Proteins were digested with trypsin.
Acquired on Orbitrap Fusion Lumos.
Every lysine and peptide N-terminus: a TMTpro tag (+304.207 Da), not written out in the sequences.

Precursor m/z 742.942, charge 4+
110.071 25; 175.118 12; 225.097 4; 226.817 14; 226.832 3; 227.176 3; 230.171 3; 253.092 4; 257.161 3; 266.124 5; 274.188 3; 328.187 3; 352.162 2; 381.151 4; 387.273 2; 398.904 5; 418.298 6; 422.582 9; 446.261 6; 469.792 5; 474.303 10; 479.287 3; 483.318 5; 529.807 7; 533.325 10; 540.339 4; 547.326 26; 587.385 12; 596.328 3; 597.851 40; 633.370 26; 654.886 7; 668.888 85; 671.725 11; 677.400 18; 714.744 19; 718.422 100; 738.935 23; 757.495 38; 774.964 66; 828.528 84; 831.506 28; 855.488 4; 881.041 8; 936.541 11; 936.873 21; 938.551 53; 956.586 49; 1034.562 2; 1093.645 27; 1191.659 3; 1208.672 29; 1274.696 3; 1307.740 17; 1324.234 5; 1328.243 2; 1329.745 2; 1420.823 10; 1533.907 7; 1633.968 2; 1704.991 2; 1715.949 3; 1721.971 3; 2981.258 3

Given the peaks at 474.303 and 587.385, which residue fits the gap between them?
The gap amounts to 113.082; the matching residue is leucine or isoleucine (L/I) at residue mass 113.084.

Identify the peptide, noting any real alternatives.
1. LDKNDAAVLLVDHQAGLLSLVR [high]

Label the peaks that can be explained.
ion	m/z
b8++	718.422
b7++	668.888
y8+	828.528
b9++	774.964
b12++	938.551
y9+	956.586
b5++	597.851
y7+	757.495
y11+	1208.672
b10++	831.506
y10+	1093.645
b6++	633.370
y10++	547.326
imm H	110.071
y12+	1307.740
y1+	175.118
y5+	587.385
b13+++	671.725
y18-H2O++	936.541
y4+	474.303
y13+	1420.823
b2+	533.325
b11++	881.041
y14+	1533.907
b1+	418.298
internal HQ	266.124
b3++	483.318
y9-H2O++	469.792
internal DH	253.092
b4++	540.339
internal DH-CO	225.097
internal DHQ	381.151
y11-NH3++	596.328
internal LL	227.176
y2-NH3+	257.161
internal LVD	328.187
y2+	274.188
y3+	387.273
internal VDH	352.162

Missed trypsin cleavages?
Uncut after K3; total 1.

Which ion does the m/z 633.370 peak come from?
The peak at m/z 633.370 is assigned to b6++, which represents the first 6 residues (LDKNDA), charge 2+.

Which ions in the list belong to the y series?
y1, y2, y3, y4, y5, y7, y8, y9, y10, y11, y12, y13 and y14.